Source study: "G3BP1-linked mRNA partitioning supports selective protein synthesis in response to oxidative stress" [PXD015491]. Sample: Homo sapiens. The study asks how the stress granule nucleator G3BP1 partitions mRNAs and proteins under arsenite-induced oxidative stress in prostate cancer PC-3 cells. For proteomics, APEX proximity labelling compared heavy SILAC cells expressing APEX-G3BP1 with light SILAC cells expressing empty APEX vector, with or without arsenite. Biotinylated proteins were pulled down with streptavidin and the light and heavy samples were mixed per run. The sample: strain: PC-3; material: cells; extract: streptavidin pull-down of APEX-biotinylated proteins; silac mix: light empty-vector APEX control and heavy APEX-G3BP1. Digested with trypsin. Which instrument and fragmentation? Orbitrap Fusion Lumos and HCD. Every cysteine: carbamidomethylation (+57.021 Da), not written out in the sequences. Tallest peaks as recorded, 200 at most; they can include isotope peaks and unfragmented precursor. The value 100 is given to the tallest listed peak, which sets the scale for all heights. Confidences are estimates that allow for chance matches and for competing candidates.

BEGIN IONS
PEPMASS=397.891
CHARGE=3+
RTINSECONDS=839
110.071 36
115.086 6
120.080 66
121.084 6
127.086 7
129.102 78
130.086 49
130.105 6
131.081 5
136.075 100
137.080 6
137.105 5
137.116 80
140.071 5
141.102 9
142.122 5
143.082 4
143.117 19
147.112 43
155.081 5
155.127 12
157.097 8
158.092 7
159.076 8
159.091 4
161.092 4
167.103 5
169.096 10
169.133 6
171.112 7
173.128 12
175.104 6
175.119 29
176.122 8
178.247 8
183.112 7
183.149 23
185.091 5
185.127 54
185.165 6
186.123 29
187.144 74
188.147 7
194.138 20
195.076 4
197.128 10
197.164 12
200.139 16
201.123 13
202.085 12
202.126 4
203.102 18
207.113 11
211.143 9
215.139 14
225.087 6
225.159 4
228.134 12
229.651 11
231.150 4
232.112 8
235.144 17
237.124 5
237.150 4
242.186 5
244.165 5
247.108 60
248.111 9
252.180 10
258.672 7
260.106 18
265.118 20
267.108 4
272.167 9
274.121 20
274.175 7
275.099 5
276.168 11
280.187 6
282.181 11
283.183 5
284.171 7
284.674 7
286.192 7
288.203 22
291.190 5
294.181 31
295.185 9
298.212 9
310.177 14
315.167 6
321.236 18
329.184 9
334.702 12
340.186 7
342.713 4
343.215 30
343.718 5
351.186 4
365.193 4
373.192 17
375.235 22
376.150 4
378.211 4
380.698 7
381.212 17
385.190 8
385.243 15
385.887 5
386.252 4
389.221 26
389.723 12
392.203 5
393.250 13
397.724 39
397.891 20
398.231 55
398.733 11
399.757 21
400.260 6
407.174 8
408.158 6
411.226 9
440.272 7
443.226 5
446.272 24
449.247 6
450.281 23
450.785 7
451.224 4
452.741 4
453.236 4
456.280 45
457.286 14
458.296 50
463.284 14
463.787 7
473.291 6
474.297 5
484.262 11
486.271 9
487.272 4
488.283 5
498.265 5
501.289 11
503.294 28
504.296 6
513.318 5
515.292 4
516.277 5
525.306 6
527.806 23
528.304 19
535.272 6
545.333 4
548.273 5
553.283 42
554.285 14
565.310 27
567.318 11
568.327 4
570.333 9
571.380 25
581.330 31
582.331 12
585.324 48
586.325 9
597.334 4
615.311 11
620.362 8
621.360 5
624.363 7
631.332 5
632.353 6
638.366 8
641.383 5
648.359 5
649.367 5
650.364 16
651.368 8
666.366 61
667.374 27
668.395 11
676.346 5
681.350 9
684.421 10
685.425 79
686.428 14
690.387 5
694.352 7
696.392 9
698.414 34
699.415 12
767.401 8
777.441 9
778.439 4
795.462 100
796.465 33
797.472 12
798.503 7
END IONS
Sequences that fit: {"EYTINIHK[Label:13C(6)15N(2)]R[Label:13C(6)15N(4)]": 0.99}
PTMs: a heavy SILAC label on K8 and a heavy SILAC label on R9
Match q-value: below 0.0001
Source protein: Large ribosomal subunit protein eL31 (RPL31, P62899)
Precursor neutral mass: 1190.651 Da
Ion assignments: imm H = 110.071; imm Y = 136.075; imm Y isotope = 137.080; y1 = 185.127; y3++ = 229.651; a2 = 265.118; b2-H2O = 275.099; y4++ = 286.192; y2 = 321.236; int(TIN) = 329.184; y5-NH3++ = 334.702; y5++ = 343.215; y5++ isotope = 343.718; int(NIH) = 365.193; b3-H2O = 376.150; precursor+++ = 397.891; y6++ = 399.757; y6++ isotope = 400.260; y7++ = 450.281; y7++ isotope = 450.785; y3 = 458.296; y4 = 571.380; y5-NH3 = 668.395; y5 = 685.425; y5 isotope = 686.428; y6 = 798.503